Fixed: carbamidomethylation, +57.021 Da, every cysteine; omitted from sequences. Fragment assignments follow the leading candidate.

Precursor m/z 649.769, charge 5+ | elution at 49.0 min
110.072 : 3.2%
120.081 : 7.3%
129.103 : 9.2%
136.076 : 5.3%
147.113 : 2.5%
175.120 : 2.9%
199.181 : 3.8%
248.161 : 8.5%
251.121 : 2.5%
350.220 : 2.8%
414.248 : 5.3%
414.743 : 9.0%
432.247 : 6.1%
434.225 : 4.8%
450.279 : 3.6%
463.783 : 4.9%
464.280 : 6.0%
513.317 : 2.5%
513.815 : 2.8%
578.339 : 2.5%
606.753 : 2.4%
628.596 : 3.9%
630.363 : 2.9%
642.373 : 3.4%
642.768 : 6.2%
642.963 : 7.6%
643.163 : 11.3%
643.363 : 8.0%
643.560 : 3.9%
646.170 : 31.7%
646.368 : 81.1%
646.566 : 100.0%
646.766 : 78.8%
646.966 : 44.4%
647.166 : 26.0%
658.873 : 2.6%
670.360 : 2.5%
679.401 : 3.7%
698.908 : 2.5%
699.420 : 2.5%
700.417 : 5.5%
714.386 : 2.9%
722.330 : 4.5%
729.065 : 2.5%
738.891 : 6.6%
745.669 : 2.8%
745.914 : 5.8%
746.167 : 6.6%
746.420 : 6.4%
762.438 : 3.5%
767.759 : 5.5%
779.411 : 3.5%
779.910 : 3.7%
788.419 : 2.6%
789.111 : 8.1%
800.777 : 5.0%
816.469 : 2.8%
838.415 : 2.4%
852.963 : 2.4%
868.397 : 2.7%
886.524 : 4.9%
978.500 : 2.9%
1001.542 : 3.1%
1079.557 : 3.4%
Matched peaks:
147.113	y1 +K
248.161	y2 +T
434.225	y4 +GE
762.438	y7 +LSK
432.247	y8^2 +T
1079.557	y10 +TD
670.360	y12^2 +FI
738.891	y13^2 +H
788.419	y14^2 +V
767.759	y20^3
800.777	y21^3 +V
129.103	y1-H2O
779.910	y14-NH3^2
700.417	b6-NH3
350.220	b6-H2O^2
414.248	b7-H2O^2
414.743	b7-NH3^2
463.783	b8-H2O^2
464.280	b8-NH3^2
513.317	b9-H2O^2
513.815	b9-NH3^2
698.908	b12-NH3^2
646.170	precursor-H2O^5
646.368	precursor-NH3^5
110.072	Imm-H
120.081	Imm-F
646.566	precursor-NH3^5+i
646.766	precursor-NH3^5+2i
646.966	precursor-NH3^5+3i
Putative peptide: QPKLLHQVVEQLQKVHFITDTLSKGETK (strong, 90%)
PTMs: none
Elemental formula: C146H242N40O43
Theoretical neutral mass: 3243.7979 Da
From protein: DNA polymerase beta (POLB, P06746)
Location: 207-234
Species: Homo sapiens
Observed mass: 3243.809 Da

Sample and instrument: Sample source (organism): Homo sapiens. The peptides result from digestion with trypsin. Dissociation method: HCD.